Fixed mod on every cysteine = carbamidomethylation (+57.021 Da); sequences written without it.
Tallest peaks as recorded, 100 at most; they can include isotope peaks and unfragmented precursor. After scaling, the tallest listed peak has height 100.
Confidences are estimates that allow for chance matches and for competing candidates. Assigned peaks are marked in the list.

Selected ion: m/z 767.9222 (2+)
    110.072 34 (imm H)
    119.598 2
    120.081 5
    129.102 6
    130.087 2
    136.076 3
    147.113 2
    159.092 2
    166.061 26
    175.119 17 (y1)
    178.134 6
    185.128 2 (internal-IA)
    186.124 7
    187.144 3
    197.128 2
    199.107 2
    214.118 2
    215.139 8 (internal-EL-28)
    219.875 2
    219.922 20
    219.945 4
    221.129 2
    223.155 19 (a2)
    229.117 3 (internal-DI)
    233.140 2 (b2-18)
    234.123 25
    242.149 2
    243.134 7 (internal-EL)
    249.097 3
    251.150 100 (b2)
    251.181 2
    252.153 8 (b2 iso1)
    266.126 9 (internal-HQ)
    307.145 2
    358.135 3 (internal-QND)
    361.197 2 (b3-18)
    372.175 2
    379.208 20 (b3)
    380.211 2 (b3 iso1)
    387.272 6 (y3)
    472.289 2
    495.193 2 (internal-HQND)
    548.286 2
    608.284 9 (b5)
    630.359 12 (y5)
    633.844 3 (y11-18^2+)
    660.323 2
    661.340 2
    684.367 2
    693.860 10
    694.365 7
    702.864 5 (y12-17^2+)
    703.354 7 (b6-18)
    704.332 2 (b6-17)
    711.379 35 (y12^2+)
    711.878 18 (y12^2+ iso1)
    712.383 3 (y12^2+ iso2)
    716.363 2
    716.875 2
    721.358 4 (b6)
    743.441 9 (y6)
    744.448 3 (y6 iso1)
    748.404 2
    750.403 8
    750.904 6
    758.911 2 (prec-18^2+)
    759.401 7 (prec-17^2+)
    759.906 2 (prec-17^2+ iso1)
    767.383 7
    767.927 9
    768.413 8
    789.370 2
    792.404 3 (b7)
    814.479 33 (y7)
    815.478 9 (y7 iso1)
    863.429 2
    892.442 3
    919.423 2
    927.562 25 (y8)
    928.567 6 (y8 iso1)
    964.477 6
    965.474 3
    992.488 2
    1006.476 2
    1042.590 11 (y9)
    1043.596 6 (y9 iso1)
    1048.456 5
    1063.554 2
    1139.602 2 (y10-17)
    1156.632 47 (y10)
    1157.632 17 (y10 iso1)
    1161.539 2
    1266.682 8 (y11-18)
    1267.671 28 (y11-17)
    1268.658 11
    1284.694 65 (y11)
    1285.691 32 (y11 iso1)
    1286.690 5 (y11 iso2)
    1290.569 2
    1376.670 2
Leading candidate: LHQNDIAINELVR
Conf.: 0.99
PTMs: none; Molecular formula: C66H111N21O21; Monoisotopic mass: 1533.8263 Da; Explained intensity: 73%; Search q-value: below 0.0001; Organism: Drosophila melanogaster; Stretches of unproven order: N9-E10, L11-V12

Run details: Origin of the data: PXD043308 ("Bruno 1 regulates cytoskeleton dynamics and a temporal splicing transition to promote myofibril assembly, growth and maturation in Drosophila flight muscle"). Species sampled: Drosophila melanogaster. Conditions of this sample: material: flight muscle. The proteins underwent trypsin digestion. Note that the data were acquired on Q Exactive HF with HCD fragmentation.